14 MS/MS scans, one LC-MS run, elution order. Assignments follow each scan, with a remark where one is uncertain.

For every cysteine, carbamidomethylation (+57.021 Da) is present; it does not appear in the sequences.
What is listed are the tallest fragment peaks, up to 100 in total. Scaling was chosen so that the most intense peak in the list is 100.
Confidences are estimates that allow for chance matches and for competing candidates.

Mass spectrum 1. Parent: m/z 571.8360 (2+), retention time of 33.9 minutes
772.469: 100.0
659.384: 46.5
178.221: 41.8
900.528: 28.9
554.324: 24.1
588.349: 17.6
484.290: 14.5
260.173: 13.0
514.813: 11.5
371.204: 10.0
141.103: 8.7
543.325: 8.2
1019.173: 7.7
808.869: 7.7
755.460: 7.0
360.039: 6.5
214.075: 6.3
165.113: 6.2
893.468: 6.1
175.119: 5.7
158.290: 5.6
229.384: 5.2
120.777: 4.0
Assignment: QK[GG]IRDQLK
Match confidence: favoured
Could also be: n/a
Peak assignments: 371.204: b2; 484.290: b3; 659.384: y5; 772.469: y6

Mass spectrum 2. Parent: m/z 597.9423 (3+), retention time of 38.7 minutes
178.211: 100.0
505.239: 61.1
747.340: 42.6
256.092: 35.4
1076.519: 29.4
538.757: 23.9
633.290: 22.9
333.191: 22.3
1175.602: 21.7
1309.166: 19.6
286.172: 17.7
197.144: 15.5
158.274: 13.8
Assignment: GSEEDVVSK[GG]NQGDSAR
Match confidence: probable
Could also be: n/a
Mass error: +1.1 ppm
Share of listed intensity explained: 56%
Peak assignments: 256.092: b3-H2O; 333.191: y3; 505.239: y5; 538.757: y9^2+; 633.290: y6; 747.340: y7; 1076.519: y9

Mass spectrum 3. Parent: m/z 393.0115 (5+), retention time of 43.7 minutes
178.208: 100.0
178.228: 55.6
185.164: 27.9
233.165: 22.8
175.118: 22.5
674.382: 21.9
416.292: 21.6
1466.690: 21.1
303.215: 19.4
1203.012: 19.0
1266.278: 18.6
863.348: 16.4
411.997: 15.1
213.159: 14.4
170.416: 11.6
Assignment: KEAYVHK[GG]SVMEELKR
Match confidence: uncertain
Could also be: K[GG]EAYVHKSVMEELKR [uncertain]
Peak assignments (first sequence): 175.118: y1; 303.215: y2; 416.292: y3; 674.382: y5

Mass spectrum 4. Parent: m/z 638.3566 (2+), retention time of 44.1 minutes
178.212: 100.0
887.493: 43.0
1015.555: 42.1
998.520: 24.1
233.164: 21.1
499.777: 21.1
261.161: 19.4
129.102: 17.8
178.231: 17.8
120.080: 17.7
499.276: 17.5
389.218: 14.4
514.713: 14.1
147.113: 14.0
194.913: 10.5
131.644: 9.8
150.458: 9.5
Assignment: IFQAENAK[GG]IK
Match confidence: probable
Could also be: n/a
Mass error: +0.3 ppm
Share of listed intensity explained: 61%
Peak assignments: 120.080: immonium F; 129.102: y1-H2O; 147.113: y1; 233.164: a2; 261.161: b2; 389.218: b3; 499.276: y8-H2O^2+; 499.777: y8-NH3^2+; 887.493: y7; 998.520: b8-H2O; 1015.555: y8

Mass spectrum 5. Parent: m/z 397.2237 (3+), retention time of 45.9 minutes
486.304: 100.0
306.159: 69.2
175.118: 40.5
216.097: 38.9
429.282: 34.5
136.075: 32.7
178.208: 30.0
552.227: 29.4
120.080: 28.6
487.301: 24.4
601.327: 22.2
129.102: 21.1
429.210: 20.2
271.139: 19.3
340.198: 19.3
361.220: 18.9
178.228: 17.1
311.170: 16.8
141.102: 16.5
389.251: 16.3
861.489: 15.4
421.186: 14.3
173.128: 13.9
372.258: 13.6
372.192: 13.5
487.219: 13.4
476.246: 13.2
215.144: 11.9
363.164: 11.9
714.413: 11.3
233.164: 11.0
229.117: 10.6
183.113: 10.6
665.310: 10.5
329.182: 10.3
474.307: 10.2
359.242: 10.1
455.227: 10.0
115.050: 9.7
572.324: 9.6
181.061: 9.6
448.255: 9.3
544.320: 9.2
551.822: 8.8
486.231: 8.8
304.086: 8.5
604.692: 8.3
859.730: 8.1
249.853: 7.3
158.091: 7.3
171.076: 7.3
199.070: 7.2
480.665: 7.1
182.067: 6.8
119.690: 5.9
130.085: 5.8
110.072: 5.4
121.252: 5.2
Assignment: ISQFIDPK[GG]K
Match confidence: secure
Could also be: n/a
Mass error: -0.8 ppm
Share of listed intensity explained: 32%
Peak assignments: 120.080: immonium F; 129.102: y1-H2O; 130.085: y1-NH3; 173.128: a2; 183.113: b2-H2O; 311.170: b3-H2O; 329.182: b3; 363.164: internal-SQF; 389.251: y2; 448.255: a4; 455.227: internal-DPK[GG]; 476.246: b4; 486.304: y3; 601.327: y4; 714.413: y5; 861.489: y6

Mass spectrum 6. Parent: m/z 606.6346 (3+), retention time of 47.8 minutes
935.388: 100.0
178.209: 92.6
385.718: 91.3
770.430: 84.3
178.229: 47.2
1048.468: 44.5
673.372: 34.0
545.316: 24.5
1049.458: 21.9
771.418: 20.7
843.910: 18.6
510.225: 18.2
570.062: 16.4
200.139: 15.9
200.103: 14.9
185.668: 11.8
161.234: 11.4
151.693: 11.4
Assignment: [Gln->pyro-Glu]-QDAQSLHGDIPQK[GG]QR
Match confidence: probable
Could also be: n/a
Mass error: +0.2 ppm
Share of listed intensity explained: 58%
Peak assignments: 200.103: internal-AQ; 385.718: y5^2+; 545.316: y3; 673.372: y4; 770.430: y5; 935.388: b9; 1048.468: b10

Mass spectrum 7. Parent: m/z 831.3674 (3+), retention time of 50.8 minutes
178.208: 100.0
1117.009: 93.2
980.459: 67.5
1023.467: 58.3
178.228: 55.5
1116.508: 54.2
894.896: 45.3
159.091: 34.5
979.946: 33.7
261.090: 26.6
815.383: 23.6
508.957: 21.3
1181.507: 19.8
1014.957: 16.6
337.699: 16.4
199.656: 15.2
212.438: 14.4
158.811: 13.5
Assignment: MEWSGICTTQQVK[GG]HNNECR
Match confidence: probable
Could also be: n/a
Mass error: +0.5 ppm
Share of listed intensity explained: 51%
Peak assignments: 159.091: immonium W; 261.090: b2; 894.896: y13^2+; 979.946: y15^2+; 1014.957: b16^2+; 1023.467: y16^2+; 1116.508: y17^2+; 1117.009: y17^2+ isotope

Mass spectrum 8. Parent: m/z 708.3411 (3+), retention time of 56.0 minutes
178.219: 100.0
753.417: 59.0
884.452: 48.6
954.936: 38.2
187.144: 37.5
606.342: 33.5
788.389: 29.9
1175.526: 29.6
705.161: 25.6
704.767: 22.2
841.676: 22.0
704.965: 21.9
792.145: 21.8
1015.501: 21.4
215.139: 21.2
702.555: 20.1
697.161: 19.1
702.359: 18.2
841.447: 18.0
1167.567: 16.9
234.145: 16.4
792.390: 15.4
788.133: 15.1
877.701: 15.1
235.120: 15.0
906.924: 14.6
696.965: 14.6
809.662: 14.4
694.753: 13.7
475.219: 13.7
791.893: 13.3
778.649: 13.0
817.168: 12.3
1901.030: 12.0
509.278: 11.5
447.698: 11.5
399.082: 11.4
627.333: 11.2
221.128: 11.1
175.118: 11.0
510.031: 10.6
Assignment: LTPHEK[GG]QCMMFSATLSK
Match confidence: probable
Could also be: n/a
Mass error: +0.2 ppm
Share of listed intensity explained: 34%
Peak assignments: 187.144: a2; 215.139: b2; 234.145: y2; 606.342: y6; 753.417: y7; 884.452: y8; 954.936: y15^2+; 1015.501: y9; 1175.526: y10

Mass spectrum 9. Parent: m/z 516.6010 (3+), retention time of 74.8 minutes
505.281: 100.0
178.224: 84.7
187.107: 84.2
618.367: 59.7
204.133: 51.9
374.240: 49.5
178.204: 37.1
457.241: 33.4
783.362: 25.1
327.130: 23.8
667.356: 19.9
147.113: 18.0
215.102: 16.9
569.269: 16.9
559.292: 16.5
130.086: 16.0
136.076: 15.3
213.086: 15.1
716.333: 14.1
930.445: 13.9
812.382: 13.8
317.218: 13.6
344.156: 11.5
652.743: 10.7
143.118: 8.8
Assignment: DVK[GG]PDNFLMGLGK
Match confidence: secure
Could also be: n/a
Mass error: -0.1 ppm
Share of listed intensity explained: 71%
Peak assignments: 130.086: y1-NH3; 147.113: y1; 187.107: a2; 204.133: y2; 213.086: internal-PD; 215.102: b2; 317.218: y3; 327.130: internal-PDN; 374.240: y4; 457.241: b3; 505.281: y5; 569.269: internal-K[GG]PDN; 618.367: y6; 667.356: y11^2+; 783.362: b6

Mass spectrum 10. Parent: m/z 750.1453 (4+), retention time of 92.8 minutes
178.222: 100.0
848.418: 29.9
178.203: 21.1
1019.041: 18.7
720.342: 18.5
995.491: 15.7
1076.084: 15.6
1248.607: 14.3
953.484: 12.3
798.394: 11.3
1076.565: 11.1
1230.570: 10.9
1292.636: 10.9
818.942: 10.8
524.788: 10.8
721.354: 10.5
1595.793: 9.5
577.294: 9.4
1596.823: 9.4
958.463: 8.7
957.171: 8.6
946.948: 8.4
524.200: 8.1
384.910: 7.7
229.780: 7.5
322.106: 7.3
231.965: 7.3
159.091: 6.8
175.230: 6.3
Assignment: KGDYLGK[GG]TVQVVPHITDAIQEWVMR
Match confidence: favoured
Could also be: K[GG]GDYLGKTVQVVPHITDAIQEWVMR [outside chance]
Peak assignments (first sequence): 159.091: immonium W; 577.294: b5; 720.342: y5; 798.394: y13^2+; 818.942: b14^2+; 848.418: y6; 957.171: y24^3+; 1019.041: b18^2+; 1076.565: b9; 1230.570: y10-H2O; 1248.607: y10; 1595.793: y13

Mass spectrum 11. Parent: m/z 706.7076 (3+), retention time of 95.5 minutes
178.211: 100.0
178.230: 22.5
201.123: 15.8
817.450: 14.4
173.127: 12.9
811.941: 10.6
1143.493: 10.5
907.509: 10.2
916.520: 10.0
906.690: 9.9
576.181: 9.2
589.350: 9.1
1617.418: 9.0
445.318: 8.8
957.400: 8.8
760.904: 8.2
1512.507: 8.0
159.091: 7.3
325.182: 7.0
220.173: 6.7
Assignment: VLEDQFDEIIVDIATK[GG]R
Match confidence: uncertain
Could also be: n/a
Peak assignments: 589.350: y4; 817.450: y6; 916.520: y7

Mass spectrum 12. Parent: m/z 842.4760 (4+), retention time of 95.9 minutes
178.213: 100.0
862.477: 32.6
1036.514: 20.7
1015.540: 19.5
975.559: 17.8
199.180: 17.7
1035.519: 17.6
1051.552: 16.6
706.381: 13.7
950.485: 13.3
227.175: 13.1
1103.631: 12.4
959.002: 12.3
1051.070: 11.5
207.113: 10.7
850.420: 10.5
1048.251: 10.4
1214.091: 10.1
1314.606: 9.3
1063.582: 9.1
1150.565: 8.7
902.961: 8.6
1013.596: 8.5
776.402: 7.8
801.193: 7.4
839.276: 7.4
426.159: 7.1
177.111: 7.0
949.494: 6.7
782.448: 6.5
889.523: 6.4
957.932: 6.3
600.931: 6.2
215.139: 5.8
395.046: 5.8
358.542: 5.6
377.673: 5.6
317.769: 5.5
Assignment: LLLETCQNELKPGSVLLLK[GG]QIGVFSPSLR
Match confidence: uncertain
Could also be: LLLETCQNELK[GG]PGSVLLLKQIGVFSPSLR [outside chance]
Peak assignments (first sequence): 199.180: a2; 227.175: b2; 706.381: y6; 862.477: y8; 975.559: y9

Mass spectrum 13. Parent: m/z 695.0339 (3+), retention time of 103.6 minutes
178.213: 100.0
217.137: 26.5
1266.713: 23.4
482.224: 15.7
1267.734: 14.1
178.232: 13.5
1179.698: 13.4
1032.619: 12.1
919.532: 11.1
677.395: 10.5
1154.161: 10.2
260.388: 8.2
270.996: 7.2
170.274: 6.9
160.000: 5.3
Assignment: MLEESNLSFLK[GG]ELLFR
Match confidence: probable
Could also be: n/a
Mass error: -1.0 ppm
Share of listed intensity explained: 30%
Peak assignments: 217.137: a2; 677.395: y5; 919.532: y6; 1032.619: y7; 1266.713: y9

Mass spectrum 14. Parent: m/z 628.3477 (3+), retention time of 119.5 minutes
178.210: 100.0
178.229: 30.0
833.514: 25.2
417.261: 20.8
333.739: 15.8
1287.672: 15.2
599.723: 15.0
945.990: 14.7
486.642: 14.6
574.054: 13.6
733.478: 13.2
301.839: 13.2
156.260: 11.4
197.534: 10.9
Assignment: MLM[Oxidation]MMALLVPLVYTIK
Match confidence: outside chance
Could also be: MLMM[Oxidation]MALLVPLVYTIK [outside chance]; MLMMM[Oxidation]ALLVPLVYTIK [outside chance]; M[Oxidation]LMMMALLVPLVYTIK [outside chance]
Peak assignments (first sequence): 417.261: y7^2+; 833.514: y7

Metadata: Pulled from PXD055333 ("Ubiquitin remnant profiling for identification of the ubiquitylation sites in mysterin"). Sample origin: Homo sapiens. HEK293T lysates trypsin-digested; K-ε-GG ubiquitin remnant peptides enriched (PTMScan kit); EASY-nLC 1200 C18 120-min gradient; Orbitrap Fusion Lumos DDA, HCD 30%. Sample conditions: strain: HEK293T; material: cells; genotype: mysterin RING finger mutant (H4014N) overexpression; extract: K-ε-GG ubiquitin remnant peptide enrichment. Peptides were generated by digestion with trypsin. For these measurements the instrument was Orbitrap Fusion Lumos and fragmentation was done by HCD.